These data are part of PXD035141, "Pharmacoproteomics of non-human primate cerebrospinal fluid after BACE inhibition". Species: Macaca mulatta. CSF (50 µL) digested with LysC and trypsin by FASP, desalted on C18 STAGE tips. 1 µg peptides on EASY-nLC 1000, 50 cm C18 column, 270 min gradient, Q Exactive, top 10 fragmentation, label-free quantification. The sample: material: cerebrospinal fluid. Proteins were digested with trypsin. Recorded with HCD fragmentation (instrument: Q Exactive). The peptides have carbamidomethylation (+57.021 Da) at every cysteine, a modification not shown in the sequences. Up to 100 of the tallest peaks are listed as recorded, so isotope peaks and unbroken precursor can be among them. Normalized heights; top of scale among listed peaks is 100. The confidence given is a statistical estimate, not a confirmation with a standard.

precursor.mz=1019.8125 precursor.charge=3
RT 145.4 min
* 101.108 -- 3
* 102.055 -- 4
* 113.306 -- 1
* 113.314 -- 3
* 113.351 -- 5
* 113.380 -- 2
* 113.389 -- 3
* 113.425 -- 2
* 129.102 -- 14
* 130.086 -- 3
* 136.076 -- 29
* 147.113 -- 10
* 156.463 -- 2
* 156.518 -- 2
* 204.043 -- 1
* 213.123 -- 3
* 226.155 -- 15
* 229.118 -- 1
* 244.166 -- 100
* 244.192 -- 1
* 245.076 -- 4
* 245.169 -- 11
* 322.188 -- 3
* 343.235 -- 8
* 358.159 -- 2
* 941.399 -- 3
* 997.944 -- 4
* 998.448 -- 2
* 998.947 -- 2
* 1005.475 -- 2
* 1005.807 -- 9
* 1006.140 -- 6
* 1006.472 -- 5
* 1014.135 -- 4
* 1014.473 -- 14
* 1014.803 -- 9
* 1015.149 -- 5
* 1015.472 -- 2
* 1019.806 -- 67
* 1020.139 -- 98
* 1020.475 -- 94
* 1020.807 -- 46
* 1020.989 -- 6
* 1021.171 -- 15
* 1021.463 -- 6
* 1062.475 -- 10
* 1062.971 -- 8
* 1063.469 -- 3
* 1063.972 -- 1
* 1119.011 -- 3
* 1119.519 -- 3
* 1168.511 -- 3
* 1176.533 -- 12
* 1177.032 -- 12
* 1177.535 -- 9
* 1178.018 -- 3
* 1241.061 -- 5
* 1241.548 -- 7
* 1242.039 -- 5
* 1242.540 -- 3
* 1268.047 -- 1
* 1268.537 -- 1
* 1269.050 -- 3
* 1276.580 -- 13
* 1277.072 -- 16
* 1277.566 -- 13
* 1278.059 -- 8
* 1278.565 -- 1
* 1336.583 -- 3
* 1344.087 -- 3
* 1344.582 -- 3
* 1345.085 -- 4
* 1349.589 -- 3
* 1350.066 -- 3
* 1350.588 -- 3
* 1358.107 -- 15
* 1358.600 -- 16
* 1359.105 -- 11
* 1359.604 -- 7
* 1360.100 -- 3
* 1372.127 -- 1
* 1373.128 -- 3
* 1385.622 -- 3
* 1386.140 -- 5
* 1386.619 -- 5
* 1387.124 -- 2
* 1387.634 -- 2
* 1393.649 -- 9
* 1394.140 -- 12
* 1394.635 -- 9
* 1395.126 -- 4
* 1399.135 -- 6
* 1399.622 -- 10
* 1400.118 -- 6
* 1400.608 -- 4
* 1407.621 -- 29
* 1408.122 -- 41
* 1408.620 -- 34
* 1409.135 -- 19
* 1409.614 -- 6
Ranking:
- [+43.0058]-CCTESLVNRRPCFSALELDEAYVPK | 60%
Identified fragments:
| m/z | ion |
|---|---|
| 244.17 | y2+ |
| 1020.14 | prec+++ isotope |
| 1020.48 | prec+++ 2nd isotope |
| 1019.81 | prec+++ |
| 1020.81 | prec+++ 3rd isotope |
| 1408.12 | b23++ isotope |
| 1408.62 | b23++ 2nd isotope |
| 1407.62 | b23++ |
| 136.08 | Imm-Y |
| 1277.07 | b21++ isotope |
| 1358.60 | b22++ isotope |
| 226.16 | y2-H2O+ |
| 1358.11 | b22++ |
| 129.10 | y1-H2O+ |
| 1014.47 | prec-NH3+++ isotope |
| 1276.58 | b21++ |
| 1277.57 | b21++ 2nd isotope |
| 1176.53 | b19++ |
| 1177.03 | b19++ isotope |
| 245.17 | y2+ isotope |
| 1359.11 | b22++ 2nd isotope |
| 147.11 | y1+ |
| 1062.48 | b17++ |
| 1177.54 | b19++ 2nd isotope |
| 1014.80 | prec-NH3+++ 2nd isotope |
| 1278.06 | b21++ 3rd isotope |
| 1062.97 | b17++ isotope |
| 343.24 | y3+ |
| 1359.60 | b22++ 3rd isotope |
| 1399.14 | b23-NH3++ |
| 1241.06 | b20++ |
| 1014.14 | prec-NH3+++ |
| 245.08 | int(DE) |
| 102.06 | Imm-E |
| 997.94 | b16++ |
| 1063.47 | b17++ 2nd isotope |
| 130.09 | y1-NH3+ |
| 1119.52 | b18++ isotope |
| 1349.59 | b22-NH3++ |
| 101.11 | Imm-K |
| 1119.01 | b18++ |
| 941.40 | b15++ |
| 358.16 | int(ELD) |
| 998.45 | b16++ isotope |
| 998.95 | b16++ 2nd isotope |
| 229.12 | int(LD) |
| 204.04 | b1+ |
| 1063.97 | b17++ 3rd isotope |
| 1268.05 | b21-NH3++ |